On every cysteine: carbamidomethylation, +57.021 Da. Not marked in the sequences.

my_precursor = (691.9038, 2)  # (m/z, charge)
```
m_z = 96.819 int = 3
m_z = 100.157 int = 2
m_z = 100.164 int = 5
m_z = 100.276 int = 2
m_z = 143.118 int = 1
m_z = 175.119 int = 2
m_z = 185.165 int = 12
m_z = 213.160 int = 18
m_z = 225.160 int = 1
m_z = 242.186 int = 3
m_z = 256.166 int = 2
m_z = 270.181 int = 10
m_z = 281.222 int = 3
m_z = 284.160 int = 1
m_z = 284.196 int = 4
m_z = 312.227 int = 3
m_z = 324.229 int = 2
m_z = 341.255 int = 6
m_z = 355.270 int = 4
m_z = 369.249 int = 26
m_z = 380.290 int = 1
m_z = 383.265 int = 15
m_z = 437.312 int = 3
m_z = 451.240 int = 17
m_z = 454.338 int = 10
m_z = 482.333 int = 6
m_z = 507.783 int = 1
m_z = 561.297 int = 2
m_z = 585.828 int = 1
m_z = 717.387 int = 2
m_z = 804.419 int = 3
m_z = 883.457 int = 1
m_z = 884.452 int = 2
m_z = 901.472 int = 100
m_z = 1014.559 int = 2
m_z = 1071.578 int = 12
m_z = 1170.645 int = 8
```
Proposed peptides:
1. LVVGIPSGVTGVER (prob. 0.99)
Modified residues: none | Formula: C61H107N17O19 | Calculated mass: 1381.7929 Da | Cleavages seen: 8 of 13
Fragment matches: 175.119 [y1] | 185.165 [a2] | 213.160 [b2] | 256.166 [int. VVG] | 270.181 [int. VGI] | 312.227 [b3] | 341.255 [a4] | 369.249 [b4] | 451.240 [y9++] | 454.338 [a5] | 482.333 [b5] | 507.783 [y10++] | 561.297 [y5] | 585.828 [y12++] | 717.387 [y7] | 804.419 [y8] | 883.457 [y9-H2O] | 884.452 [y9-NH3] | 901.472 [y9] | 1014.559 [y10] | 1071.578 [y11] | 1170.645 [y12]

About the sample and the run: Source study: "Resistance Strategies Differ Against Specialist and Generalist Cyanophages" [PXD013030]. The sample: organism: Synechococcus; treatment: uninfected. The protease used was trypsin. MS/MS on Q Exactive, fragmentation by HCD.